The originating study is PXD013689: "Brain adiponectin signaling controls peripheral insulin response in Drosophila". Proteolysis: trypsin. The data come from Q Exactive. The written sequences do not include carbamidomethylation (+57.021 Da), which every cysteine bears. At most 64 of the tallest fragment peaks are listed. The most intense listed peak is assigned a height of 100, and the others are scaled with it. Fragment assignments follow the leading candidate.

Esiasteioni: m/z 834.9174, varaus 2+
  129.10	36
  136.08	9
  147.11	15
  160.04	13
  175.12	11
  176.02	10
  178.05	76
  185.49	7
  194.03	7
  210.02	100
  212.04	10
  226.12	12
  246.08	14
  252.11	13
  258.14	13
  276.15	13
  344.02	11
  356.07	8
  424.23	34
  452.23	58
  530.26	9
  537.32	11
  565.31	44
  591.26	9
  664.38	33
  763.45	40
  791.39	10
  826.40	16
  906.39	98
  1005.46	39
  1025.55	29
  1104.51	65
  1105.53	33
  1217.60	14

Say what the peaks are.
129.10 → y1-18
147.11 → y1
252.11 → NH internal
258.14 → y2-18
276.15 → y2
424.23 → a4
452.23 → b4
537.32 → a5
565.31 → b5
591.26 → y5
664.38 → b6
763.45 → b7
826.40 → precursor-17^2+
906.39 → y8
1005.46 → y9
1104.51 → y10
1217.60 → y11

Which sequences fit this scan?
SINHIVVPMSAEDEK
How sure: 0.99
Lower-ranked matches: none in contention

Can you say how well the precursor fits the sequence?
theoretical_mz=834.9167; error=+0.8 ppm.

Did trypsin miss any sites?
There are none.

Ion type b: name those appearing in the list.
b4, b5, b6 and b7.

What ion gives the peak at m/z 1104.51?
It is y10 at m/z 1104.51: the last 10 residues (VVPMSAEDEK), charge 1+.